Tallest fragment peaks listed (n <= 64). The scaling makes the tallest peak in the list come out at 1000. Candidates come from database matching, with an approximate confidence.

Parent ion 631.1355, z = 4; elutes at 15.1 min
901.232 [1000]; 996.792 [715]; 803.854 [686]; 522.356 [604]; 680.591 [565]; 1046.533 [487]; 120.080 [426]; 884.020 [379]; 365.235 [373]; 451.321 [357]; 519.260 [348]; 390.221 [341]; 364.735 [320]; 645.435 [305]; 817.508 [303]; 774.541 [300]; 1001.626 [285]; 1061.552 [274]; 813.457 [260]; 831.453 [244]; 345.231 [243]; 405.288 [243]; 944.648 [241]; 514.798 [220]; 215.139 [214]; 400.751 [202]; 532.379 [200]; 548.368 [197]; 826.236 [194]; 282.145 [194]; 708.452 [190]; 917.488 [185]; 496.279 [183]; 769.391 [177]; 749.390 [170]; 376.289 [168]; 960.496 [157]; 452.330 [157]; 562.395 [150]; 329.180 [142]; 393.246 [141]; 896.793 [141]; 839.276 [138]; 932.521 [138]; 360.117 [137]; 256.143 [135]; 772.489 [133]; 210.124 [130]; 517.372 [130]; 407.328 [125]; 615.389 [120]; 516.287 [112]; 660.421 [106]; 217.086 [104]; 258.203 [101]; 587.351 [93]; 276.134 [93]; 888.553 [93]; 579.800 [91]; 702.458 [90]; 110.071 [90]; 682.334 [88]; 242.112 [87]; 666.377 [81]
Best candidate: [TMTpro]-VLQTAAIPSLPTGLFVSAK[TMTpro], 0.90
PTMs: a TMTpro tag on the N-terminus and a TMTpro tag on K19 | Theoretical neutral mass: 2520.5176 Da | Error: -1.9 ppm | Share of listed intensity explained: 19% | Backbone bonds with an ion: 8 of 18 | Observed mass: 2520.513 Da | Order not shown by the fragments: V1-L2, T4-A5, P8-F15, V16-S17
Assignments:
Imm-F 120.080
a1 376.289
y1 451.321
b2 517.372
y2 522.356
b3 645.435
y4 708.452
b5 817.508
b6 888.553
b7 1001.626

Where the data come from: In terms of species, the sample is from Homo sapiens. Sample conditions: run type: fraction series; material: spinal cord tissue; extract: high-pH reversed-phase peptide fraction; fraction: 54. Proteins were subjected to digestion with trypsin. The measurements used Orbitrap Astral as the mass spectrometer and HCD for fragmentation.